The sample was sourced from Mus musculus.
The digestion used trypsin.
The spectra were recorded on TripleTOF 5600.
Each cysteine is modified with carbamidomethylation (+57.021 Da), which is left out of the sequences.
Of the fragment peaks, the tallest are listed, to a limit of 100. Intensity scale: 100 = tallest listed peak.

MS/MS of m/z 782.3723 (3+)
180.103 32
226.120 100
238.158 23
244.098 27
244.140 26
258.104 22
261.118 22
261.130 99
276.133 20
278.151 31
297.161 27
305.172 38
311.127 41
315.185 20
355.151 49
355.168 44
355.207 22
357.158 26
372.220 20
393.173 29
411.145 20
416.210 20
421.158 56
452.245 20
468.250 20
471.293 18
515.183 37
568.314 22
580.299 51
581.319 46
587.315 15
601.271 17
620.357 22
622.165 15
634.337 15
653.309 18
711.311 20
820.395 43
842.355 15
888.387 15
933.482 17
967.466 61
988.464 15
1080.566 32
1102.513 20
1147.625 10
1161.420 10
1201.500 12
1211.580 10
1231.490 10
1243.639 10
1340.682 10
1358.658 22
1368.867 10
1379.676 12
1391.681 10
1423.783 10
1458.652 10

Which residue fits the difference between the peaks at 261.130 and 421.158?
The gap amounts to 160.028; the matching residue is cysteine (C) with carbamidomethylation at residue mass 160.031.

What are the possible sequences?
- LM(+15.99)CPQEIVDYIADKKDVYE (confidence 99%)

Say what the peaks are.
261.130: b2
311.127: y2
393.173: a3
421.158: b3
468.250: int(PQEI)
471.293: int(KKDV)
653.309: y5
888.387: b7
967.466: y8
1080.566: y9
1102.513: b9
1243.639: y10
1358.658: y11

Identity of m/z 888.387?
m/z 888.387 is identified as b7, representing the first 7 residues (LMCPQEI), charge 1+.

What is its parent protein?
Acyl carrier protein, mitochondrial (Ndufab1, Q9CR21), residues 138 to 156.

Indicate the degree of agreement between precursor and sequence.
The m/z should be 782.3728 in theory, so the error is -0.7 ppm.

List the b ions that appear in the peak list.
b2, b3, b7 and b9.